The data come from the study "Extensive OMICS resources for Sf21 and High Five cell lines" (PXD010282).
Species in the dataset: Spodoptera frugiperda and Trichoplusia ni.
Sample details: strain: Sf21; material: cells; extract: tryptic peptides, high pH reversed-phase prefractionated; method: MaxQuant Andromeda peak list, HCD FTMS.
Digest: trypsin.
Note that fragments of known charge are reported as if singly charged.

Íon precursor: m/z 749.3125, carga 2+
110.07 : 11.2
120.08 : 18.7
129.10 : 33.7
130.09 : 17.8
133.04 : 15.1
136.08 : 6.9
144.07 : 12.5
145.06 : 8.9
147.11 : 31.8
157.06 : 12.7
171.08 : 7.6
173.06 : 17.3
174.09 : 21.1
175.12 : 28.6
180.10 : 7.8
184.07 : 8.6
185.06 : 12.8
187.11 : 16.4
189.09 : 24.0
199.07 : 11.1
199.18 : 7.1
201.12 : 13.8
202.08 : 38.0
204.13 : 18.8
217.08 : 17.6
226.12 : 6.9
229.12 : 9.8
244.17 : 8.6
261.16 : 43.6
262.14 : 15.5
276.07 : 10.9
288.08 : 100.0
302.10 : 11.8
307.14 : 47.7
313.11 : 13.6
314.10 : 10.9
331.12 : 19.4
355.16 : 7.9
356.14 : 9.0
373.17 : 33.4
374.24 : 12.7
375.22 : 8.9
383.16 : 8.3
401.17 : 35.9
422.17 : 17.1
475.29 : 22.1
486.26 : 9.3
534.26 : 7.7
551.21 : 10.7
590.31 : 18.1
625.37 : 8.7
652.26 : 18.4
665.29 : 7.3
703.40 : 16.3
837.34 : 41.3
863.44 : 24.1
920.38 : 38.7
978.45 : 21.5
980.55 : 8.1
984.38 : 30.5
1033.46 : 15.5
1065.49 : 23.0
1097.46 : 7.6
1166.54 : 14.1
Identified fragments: 129.10 y1-H2O, 130.09 y1-NH3, 133.04 imm C(cam), 145.06 a2, 147.11 y1, 173.06 b2, 288.08 b3, 307.14 y2, 373.17 a4, 383.16 b4-H2O, 401.17 b4, 422.17 y3, 551.21 y4, 652.26 y5, 837.34 y7, 920.38 y8-CH4SO, 984.38 y8, 1033.46 y9-CH4SO, 1097.46 y9
Peptide matches:
1) N(deam)GDLIM(ox)GQTEDC(cam)K [98%]
Formula: C58H96N16O26S2; Theoretical neutral mass: 1496.6123 Da; Intensity explained: 44%; Residues the ladder does not order: N1-G2, G7-Q8